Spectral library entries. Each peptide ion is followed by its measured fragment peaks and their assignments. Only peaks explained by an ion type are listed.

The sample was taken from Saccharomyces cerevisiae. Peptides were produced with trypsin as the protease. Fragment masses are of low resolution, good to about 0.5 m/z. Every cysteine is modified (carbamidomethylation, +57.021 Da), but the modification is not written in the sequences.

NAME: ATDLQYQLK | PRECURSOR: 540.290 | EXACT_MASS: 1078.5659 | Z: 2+
mass/charge	int	assignment
270.2	116	b3-H2O
288.2	261	b3
340.2	55	y5^2+
370.3	62	y3-H2O
371.3	190	y3-NH3
388.3	217	y3
504.8	155	y8^2+
512.3	63	b5-NH3
529.3	63	b5
531.3	200	prec-H2O^2+
551.4	885	y4
552.4	289	y4 isotope
661.4	122	y5-H2O
662.4	139	y5-NH3
679.4	999	y5
680.4	353	y5 isotope
692.4	85	b6
792.5	549	y6
793.5	132	y6 isotope
889.5	50	y7-H2O
890.5	77	y7-NH3
907.5	841	y7
908.5	577	y7 isotope
1008.6	71	y8
ID confidence: very high, 99%

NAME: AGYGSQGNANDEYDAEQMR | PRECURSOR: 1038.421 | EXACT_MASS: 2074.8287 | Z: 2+
mass/charge	int	assignment
434.3	625	y3
435.3	151	y3 isotope
436.2	153	b5
546.3	137	b6-H2O or y4-NH3
563.3	138	y4
564.3	322	b6
634.3	578	y5
735.3	383	b8
749.4	999	y6
806.4	307	b9
807.4	157	b9 isotope
903.4	122	b10-NH3
912.4	460	y7
974.4	148	y17^2+
1029.5	591	prec-H2O^2+
1041.5	305	y8
1042.4	127	y8 isotope
ID confidence: very high, 99%

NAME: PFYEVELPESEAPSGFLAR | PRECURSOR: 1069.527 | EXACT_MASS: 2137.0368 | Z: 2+
mass/charge	int	assignment
245.2	93	b2
359.3	98	y3
390.2	83	b3-H2O
408.2	96	b3
537.3	290	b4
538.3	136	b4 isotope
633.4	72	y6-NH3
636.3	85	b5
650.4	80	y6
747.4	456	y7
748.4	96	y7 isotope
765.4	247	b6
818.5	141	y8
850.5	103	a7
878.5	999	b7
879.5	427	b7 isotope
975.5	82	b8
1260.7	176	y12
1261.7	72	y12 isotope
ID confidence: very high, 99%

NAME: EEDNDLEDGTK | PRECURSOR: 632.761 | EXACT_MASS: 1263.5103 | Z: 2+
mass/charge	int	assignment
241.1	88	b2-H2O
259.1	105	b2
305.2	177	y3
346.2	84	a3
356.2	239	b3-H2O
374.2	64	b3
402.2	105	y4-H2O
420.2	691	y4
421.3	155	y4 isotope
503.8	105	y9^2+
531.3	154	y5-H2O
532.3	177	y5-NH3
549.3	999	y5
550.3	194	y5 isotope
585.2	689	b5-H2O
623.8	225	prec-H2O^2+
644.4	97	y6-H2O
662.4	547	y6
663.4	295	y6 isotope
698.3	78	b6-H2O
759.4	70	y7-H2O
777.4	525	y7
778.4	296	y7 isotope
891.4	139	y8
1006.5	237	y9
1017.4	69	b9
ID confidence: very high, 99%

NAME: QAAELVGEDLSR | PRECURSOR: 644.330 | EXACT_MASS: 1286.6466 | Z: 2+
mass/charge	int	assignment
200.1	28	b2
254.2	43	b3-NH3
271.2	42	b3
375.3	67	y3
382.2	157	b4-H2O
383.2	299	b4-NH3
384.2	93	b4-NH3 isotope
400.2	135	b4
485.3	39	a5
490.3	102	y4
495.3	30	b5-H2O
496.3	198	b5-NH3
509.3	30	y9^2+
513.3	224	b5
514.3	34	b5 isotope
594.4	26	b6-H2O
595.3	102	b6-NH3
601.3	29	y5-H2O
612.4	133	b6
613.3	41	b6 isotope
619.3	116	y5
635.4	999	prec-H2O^2+
676.4	975	y6
677.4	361	y6 isotope
775.4	511	y7
776.4	269	y7 isotope
888.5	147	y8
889.5	99	y8 isotope
1017.6	34	y9
1088.6	103	y10
1089.6	52	y10 isotope
ID confidence: very high, 99%